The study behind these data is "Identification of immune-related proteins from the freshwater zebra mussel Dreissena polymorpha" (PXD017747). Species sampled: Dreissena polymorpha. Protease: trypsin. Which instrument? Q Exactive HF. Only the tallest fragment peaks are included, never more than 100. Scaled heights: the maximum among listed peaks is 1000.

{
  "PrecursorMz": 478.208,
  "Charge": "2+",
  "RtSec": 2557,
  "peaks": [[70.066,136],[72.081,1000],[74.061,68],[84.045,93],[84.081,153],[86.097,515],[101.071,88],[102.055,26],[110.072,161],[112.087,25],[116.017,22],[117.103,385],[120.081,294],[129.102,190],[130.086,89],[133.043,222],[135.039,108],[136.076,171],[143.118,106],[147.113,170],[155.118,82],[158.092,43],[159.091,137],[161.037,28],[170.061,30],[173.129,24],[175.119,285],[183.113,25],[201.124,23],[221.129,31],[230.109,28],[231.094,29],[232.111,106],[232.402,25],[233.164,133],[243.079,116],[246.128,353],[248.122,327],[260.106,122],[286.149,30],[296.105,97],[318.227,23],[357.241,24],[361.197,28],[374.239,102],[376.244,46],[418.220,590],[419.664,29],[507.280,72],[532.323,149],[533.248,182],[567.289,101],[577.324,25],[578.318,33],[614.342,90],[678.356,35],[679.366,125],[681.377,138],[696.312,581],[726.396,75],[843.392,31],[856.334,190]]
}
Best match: VC(+57.02)YDGWR, probability 99%
Chemical formula: C42H58N12O12S
Calculated mass: 954.4018 Da
Bond coverage: 6 of 6
Protein's organism: Dreissena polymorpha
Fragment matches: 175.12 (y1), 361.20 (y2), 418.22 (y3), 533.25 (y4), 696.31 (y5), 856.33 (y6), 260.11 (b2), 158.09 (y1-17), 419.66 (y6-18(2+)), 232.11 (a2), 72.08 (immonium V), 112.09 (immonium R-17), 133.04 (immonium C(cam)), 136.08 (immonium Y), 159.09 (immonium W)